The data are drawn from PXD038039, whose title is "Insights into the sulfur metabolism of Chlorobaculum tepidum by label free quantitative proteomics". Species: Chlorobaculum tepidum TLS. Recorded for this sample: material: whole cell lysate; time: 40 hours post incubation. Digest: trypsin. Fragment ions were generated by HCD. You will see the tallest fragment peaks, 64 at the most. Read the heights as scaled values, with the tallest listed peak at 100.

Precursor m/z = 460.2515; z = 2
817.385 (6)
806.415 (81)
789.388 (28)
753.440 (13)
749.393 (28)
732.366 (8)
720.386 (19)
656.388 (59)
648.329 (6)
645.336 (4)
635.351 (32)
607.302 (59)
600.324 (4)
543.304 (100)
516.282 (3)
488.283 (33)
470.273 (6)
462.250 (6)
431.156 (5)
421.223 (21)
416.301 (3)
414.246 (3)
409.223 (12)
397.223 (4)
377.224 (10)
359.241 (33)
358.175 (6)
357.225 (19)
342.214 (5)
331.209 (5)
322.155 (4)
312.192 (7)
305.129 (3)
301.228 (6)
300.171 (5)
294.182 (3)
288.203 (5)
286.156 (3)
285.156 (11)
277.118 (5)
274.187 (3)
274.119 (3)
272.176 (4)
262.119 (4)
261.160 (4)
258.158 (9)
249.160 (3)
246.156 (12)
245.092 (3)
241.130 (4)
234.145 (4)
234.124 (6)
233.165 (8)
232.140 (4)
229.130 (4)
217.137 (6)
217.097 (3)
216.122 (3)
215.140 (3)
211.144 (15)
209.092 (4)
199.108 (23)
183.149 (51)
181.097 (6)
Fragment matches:
  246.156 y2 +AR
  359.241 y3 +L
  488.283 y4 +E
  635.351 y5 +F
  749.393 y6 +N
  806.415 y7 +G
  285.156 b3 +LGN
  229.130 y2-NH3
  342.214 y3-NH3
  470.273 y4-H2O
  732.366 y6-NH3
  789.388 y7-NH3
Sequence: LGNFELAR [99%]
Monoisotopic mass: 918.4923 Da | Mass error: -4.2 ppm | Bond coverage: 6 of 7 | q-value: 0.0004 | Residues the ladder does not order: A7-R8
Probable co-eluting peptide: TPIWVM(+15.99)R/2 at m/z 459.75, with b2 199.108, b3 312.192, y2 322.155, y3 421.223, y4 607.302, y5 720.386